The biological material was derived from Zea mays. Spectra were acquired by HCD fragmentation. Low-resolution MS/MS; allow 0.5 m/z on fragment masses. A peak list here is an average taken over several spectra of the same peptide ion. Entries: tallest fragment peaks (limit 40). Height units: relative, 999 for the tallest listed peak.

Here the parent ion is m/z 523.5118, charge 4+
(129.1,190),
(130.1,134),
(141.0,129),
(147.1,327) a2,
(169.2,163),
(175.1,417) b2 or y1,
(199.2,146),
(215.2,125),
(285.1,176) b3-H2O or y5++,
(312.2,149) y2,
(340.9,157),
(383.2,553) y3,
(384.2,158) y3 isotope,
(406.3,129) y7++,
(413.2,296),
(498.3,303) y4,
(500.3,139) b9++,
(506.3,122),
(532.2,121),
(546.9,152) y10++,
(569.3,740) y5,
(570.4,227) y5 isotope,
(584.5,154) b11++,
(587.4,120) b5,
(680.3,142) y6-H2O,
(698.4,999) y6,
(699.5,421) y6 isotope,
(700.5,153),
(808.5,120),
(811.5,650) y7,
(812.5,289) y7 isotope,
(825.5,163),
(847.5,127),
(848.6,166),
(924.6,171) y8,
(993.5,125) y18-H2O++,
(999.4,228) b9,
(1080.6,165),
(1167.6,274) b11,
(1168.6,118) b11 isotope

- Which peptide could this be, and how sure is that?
  SSQFHPSLDPAILEADAHR (99%)

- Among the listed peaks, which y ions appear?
  y2, y3, y4, y5, y6, y7, y8 and y10.